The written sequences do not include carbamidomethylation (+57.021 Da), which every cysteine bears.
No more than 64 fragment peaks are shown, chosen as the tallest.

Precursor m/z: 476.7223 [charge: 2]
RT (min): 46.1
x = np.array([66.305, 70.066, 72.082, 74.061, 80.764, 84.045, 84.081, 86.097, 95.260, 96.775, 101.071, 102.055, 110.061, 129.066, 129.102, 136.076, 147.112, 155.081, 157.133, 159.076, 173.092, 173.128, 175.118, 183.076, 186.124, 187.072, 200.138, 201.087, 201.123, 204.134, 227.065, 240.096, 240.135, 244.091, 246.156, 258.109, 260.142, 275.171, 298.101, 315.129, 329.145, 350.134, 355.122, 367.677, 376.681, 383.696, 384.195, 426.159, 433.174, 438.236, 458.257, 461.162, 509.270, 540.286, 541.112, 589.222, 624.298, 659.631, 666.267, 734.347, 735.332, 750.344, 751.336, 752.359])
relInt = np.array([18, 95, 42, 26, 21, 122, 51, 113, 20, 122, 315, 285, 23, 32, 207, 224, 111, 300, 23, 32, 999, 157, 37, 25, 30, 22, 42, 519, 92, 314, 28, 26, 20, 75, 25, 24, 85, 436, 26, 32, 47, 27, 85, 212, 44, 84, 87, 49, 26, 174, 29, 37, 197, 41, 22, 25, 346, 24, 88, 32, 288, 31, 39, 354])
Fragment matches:
- 147.11: y1 +K
- 204.13: y2 +G
- 275.17: y3 +A
- 438.24: y4 +Y
- 509.27: y5 +A
- 624.30: y6 +D
- 752.36: y7 +Q
- 376.68: y7(2+)
- 201.09: b2 +AE
- 329.15: b3 +Q
- 129.10: y1-18
- 186.12: y2-18
- 734.35: y7-18
- 735.33: y7-17
- 367.68: y7-18(2+)
- 183.08: b2-18
- 426.16: b4-18
- 173.09: a2
- 129.07: int. AG
- 159.08: int. DA-28
- 187.07: int. DA
- 240.10: int. EQ-18
- 244.09: int. QD
- 258.11: int. EQ
- 315.13: int. QDA
- 350.13: int. DAY
- 84.05: imm. E-18
- 84.08: imm. K-17
- 101.07: imm. Q
- 102.06: imm. E
- 136.08: imm. Y
Proposed peptide: AEQDAYAGK 99%
Monoisotopic mass: 951.4298 Da; Matched intensity: 75%; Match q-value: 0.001

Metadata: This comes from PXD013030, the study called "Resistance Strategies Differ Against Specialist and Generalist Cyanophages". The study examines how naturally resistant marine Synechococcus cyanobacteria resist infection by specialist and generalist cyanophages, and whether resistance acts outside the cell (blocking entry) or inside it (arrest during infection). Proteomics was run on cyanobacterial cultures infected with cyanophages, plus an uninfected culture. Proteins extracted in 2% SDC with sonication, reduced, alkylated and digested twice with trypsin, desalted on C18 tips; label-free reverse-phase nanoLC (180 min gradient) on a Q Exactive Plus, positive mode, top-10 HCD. Conditions of this sample: organism: Synechococcus; treatment: cyanophage infection. The digest was prepared with trypsin. Fragmentation used: HCD.